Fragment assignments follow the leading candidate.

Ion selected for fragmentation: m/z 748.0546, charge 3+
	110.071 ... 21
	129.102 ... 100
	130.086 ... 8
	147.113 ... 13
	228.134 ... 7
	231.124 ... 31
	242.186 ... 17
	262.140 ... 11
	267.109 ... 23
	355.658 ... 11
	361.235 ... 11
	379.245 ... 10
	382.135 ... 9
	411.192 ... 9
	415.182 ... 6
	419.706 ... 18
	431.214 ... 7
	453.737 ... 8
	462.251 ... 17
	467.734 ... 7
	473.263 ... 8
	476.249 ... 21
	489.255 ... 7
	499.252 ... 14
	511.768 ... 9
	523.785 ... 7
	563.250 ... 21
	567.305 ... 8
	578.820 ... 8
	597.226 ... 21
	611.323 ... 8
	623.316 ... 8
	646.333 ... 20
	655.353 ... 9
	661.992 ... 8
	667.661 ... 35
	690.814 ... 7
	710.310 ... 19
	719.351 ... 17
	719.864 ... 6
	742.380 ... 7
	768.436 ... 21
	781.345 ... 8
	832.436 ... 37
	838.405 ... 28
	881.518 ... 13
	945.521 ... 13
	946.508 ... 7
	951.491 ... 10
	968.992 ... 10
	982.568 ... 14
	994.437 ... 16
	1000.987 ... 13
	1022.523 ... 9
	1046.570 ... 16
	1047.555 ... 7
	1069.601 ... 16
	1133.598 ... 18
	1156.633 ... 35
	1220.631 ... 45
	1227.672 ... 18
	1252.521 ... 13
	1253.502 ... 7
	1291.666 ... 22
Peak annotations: y1+ = 147.113, y2+ = 262.140, y5+ = 563.250, y6+ = 719.351, y7+ = 832.436, y8+ = 945.521, y8++ = 473.263, y9+ = 1046.570, y9++ = 523.785, y10+ = 1133.598, y10++ = 567.305, y11+ = 1220.631, y12+ = 1291.666, y12++ = 646.333, y18++ = 1000.987, y18+++ = 667.661, b2+ = 242.186, b3+ = 379.245, b5+ = 623.316, b7+ = 838.405, b7++ = 419.706, b8+ = 951.491, b8++ = 476.249, b9+ = 1022.523, b9++ = 511.768, y1-H2O+ = 129.102, y1-NH3+ = 130.086, y5-CH4SO+ = 499.252, y6-CH4SO+ = 655.353, y7-CH4SO+ = 768.436, y8-CH4SO+ = 881.518, y9-CH4SO+ = 982.568, y10-CH4SO+ = 1069.601, y11-CH4SO+ = 1156.633, y12-CH4SO+ = 1227.672, y18-CH4SO++ = 968.992, b3-H2O+ = 361.235, b7-NH3++ = 411.192, b8-NH3++ = 467.734, parent-NH3+++ = 742.380, internal NL = 228.134, internal HE = 267.109, internal HED = 382.135, imm. H = 110.071
Rank 1: LKHEDTNLASSTIIRPGM(ox)DK - firm
Mods: oxidation on M18; Precursor mass error: -0.2 ppm; Explained intensity: 78%; Bonds covered: 14 of 19; Protein's organism: Homo sapiens; Precursor neutral mass: 2241.142 Da

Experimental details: The specimen is from Homo sapiens. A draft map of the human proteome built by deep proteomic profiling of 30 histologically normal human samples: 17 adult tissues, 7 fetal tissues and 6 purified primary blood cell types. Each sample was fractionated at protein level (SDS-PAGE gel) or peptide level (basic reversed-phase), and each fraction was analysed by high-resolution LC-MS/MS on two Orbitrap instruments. Sample details: clinical group: histologically normal; time: adult; material: retina; extract: basic reversed-phase peptide fractionation; method: basic reversed-phase fractionation, LTQ Orbitrap Elite; fraction: 10. Proteins were subjected to digestion with trypsin. Fragmentation was done with HCD.